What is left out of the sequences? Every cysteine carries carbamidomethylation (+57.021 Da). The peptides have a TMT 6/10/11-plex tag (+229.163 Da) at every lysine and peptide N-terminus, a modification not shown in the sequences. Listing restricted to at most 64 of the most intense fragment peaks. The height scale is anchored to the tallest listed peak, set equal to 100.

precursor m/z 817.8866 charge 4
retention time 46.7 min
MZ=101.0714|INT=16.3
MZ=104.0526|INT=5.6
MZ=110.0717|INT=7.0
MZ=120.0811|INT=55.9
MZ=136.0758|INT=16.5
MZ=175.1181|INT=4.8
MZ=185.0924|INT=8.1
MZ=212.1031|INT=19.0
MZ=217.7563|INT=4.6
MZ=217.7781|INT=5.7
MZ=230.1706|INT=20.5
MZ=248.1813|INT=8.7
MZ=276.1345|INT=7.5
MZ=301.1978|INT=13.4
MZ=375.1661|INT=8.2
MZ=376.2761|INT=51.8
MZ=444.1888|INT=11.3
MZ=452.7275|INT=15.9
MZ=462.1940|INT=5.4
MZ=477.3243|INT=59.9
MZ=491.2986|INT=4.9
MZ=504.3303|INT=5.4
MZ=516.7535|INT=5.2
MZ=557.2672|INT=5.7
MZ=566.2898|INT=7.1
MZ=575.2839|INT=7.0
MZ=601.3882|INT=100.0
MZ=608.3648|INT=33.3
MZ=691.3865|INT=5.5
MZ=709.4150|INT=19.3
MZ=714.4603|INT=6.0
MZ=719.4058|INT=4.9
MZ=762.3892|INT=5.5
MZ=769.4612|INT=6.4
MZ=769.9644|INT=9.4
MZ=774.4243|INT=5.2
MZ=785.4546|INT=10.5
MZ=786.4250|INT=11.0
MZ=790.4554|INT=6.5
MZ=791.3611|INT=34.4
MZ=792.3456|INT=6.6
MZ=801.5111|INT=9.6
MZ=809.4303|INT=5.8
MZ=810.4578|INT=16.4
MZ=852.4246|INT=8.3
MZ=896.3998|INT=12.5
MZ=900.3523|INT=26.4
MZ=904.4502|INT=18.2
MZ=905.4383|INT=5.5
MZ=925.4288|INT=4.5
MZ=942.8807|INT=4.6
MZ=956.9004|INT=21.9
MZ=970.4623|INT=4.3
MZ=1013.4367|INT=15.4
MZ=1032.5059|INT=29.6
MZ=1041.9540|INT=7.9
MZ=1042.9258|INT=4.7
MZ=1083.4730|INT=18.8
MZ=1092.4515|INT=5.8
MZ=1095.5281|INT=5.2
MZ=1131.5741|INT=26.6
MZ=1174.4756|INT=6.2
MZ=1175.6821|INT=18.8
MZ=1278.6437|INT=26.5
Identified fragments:
376.2761 y(1) +K
477.3243 y(2) +T
608.3648 y(3) +M
709.4150 y(4) +T
810.4578 y(5) +T
896.3998 b(5)
1174.4756 b(7) +YD
900.3523 b(13)++
956.9004 b(14)++ +L
1013.4367 b(15)++ +I
1041.9540 b(16)++ +G
1083.4730 b(17)-H2O++
276.1345 internal FQ
101.0714 imm(Q)
104.0526 imm(M)
110.0717 imm(H)
120.0811 imm(F)
136.0758 imm(Y)
230.1706 whole tag
Proposed peptides: {"VECYDYDNDGSHDLIGTFQTTMTK": 0.99}
Formula: C135[13C]8H216N32[15N]2O49S2 | Calculated monoisotopic mass: 3267.5106 Da | Intensity explained: 44% | Backbone bonds with an ion: 11 of 23 | From protein: Copine 3 (Cpne3, D3ZLA3) | Residues: 307-330
Likely also present: ETDTDIQVFPNYSIPQK (3+, m/z 818.44): y(2) 504.3303, b(3) 575.2839, y(3) 601.3882, b(5) 791.3611, b(6) 904.4502, b(7) 1032.5059, b(8) 1131.5741, b(9) 1278.6437

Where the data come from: The analysed material came from Rattus norvegicus. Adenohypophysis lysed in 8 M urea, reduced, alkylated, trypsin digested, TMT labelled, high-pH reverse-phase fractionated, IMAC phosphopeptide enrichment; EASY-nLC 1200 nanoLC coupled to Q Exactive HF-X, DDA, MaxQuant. Sample details: material: adenohypophysis; multiplexed conditions: negative control and GnRH (gonadorelin) treated. Cleavage enzyme: trypsin. The fragmentation method was HCD.